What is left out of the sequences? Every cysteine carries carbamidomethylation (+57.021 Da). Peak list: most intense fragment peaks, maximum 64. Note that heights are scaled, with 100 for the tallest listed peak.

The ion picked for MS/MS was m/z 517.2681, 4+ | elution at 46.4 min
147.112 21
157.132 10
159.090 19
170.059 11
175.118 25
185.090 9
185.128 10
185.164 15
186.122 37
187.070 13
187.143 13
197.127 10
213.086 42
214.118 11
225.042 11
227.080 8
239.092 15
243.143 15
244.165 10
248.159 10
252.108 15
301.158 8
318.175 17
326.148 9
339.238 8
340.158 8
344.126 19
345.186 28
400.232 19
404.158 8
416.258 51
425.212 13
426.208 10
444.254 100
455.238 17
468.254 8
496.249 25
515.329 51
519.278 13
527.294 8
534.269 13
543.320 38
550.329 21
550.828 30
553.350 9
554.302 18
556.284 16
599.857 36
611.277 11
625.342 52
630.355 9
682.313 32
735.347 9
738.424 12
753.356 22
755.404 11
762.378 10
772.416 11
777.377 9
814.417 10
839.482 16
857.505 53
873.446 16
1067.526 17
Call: RSTVVPDMIGHTFAVHNGK
Estimated probability: 99%
Modifications: none
Precursor mass error: -4.6 ppm
Matched intensity: 45%
Cleavages seen: 12 of 18
Protein: Small ribosomal subunit protein uS19 (rpsS, A0A0K2G9L0)
Location: 37-55
Precursor neutral mass: 2065.043 Da
Residues the ladder does not order: R1-T3, P6-D7, M8-I9, G10-H11, N17-G18
Marked peaks: 147.112 = y1 +K, 318.175 = y3 +NG, 455.238 = y4 +H, 554.302 = y5 +V, 625.342 = y6 +A, 772.416 = y7 +F, 873.446 = y8 +T, 1067.526 = y10 +GH, 534.269 = y10++, 762.378 = y14++, 345.186 = b3 +RST, 444.254 = b4 +V, 543.320 = b5 +V, 755.404 = b7 +PD, 186.122 = y2-H2O, 753.356 = y14-H2O++, 214.118 = b4-NH3++, 416.258 = a4, 515.329 = a5, 344.126 = int PDM

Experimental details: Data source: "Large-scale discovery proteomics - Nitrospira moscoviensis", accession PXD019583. Origin (species): Nitrospira moscoviensis. Recorded for this sample: run type: fraction series; strain: M-1; genome: NZ_CP011801.1; material: cells; medium: NOB mineral salts medium with nitrite; setting: membrane bioreactor, steady state; extract: soluble protein fraction, high pH reversed-phase fractionated; fraction: high pH fraction 6. Digestion: trypsin. Spectra were acquired on Q Exactive.